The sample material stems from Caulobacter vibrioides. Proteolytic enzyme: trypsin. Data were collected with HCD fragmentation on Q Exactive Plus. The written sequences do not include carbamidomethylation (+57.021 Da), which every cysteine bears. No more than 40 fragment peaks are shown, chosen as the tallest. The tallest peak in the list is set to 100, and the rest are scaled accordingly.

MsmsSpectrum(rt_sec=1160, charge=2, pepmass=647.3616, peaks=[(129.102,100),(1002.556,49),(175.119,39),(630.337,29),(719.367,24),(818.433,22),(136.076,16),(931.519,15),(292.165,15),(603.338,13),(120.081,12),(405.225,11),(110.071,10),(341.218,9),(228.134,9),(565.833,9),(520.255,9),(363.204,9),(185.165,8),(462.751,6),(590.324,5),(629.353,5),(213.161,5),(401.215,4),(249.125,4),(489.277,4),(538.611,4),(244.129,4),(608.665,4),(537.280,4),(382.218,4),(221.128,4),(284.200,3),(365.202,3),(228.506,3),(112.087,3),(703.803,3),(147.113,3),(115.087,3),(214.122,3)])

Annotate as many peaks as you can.
1002.556: y10
175.119: y1
719.367: y7
818.433: y8
136.076: Y immonium
931.519: y9
292.165: b2
228.134: int(GAV)
565.833: y11(2+)
363.204: b3
185.165: int(LV-CO)
590.324: y6
213.161: int(LV)
489.277: y5
112.087: R-NH3 immonium

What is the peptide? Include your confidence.
YKALVETGAVSR
Chance of being right: 0.99